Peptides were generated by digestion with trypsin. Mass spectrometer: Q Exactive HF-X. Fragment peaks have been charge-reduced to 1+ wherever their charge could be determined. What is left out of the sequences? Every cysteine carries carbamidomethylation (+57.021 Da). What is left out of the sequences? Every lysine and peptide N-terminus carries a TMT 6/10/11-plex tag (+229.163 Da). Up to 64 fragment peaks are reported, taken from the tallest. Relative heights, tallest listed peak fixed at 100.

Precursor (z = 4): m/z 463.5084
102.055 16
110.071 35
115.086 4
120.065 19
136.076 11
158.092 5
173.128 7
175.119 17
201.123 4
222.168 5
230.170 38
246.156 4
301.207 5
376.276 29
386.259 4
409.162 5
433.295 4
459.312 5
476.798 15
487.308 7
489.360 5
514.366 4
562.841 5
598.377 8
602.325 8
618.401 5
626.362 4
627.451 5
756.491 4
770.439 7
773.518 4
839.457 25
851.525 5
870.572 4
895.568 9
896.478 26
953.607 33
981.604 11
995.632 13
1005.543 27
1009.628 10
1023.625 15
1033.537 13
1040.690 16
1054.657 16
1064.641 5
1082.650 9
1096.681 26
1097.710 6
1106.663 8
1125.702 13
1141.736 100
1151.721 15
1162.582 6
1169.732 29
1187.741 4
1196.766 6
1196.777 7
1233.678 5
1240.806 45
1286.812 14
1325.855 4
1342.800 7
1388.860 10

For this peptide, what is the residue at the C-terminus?
Lysine [K].

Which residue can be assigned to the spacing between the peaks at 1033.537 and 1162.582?
The two peaks differ by 129.045; this matches glutamate (E), residue mass 129.043.

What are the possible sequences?
RGPPSDGHEALEK 99%

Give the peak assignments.
y1	376.276
y3	618.401
b6	839.457
b7	896.478
b8	1033.537
b9	1162.582
y2-H2O	487.308
a8	1005.543
imm. E	102.055
imm. H	110.071
cleaved tag	230.170

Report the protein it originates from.
TRIO and F-actin-binding protein (TRIOBP, Q9H2D6), residues 2058 to 2070.

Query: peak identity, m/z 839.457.
m/z 839.457 is due to b6, that is, the first 6 residues (RGPPSD), charge 1+.